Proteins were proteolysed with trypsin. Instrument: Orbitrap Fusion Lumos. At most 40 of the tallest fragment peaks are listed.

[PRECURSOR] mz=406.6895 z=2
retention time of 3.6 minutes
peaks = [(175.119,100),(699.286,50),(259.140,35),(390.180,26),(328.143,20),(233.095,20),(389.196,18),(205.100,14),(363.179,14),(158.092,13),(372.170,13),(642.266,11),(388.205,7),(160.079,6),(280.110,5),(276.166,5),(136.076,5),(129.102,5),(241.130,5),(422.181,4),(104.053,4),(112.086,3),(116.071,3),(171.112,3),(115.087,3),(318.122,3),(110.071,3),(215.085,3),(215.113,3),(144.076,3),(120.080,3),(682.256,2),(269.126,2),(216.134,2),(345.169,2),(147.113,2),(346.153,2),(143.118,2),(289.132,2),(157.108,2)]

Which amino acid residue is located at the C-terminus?
Arginine [R].

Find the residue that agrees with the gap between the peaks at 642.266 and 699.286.
The separation is 57.020, consistent with glycine (G) at residue mass 57.021.

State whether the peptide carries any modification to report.
Yes. The peptide carries the following: carbamidomethylation on C6.

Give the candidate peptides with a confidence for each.
IGGYSC(cam)R - good

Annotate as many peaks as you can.
112.086 Imm-R-NH3
136.076 Imm-Y
143.118 a2
157.108 y1-H2O
158.092 y1-NH3
171.112 b2
175.119 y1
318.122 y2-NH3
422.181 y3
642.266 y5
682.256 y6-NH3
699.286 y6

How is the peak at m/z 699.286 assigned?
mz=699.286; ion=y6; description=the last 6 residues (GGYSCR), charge 1+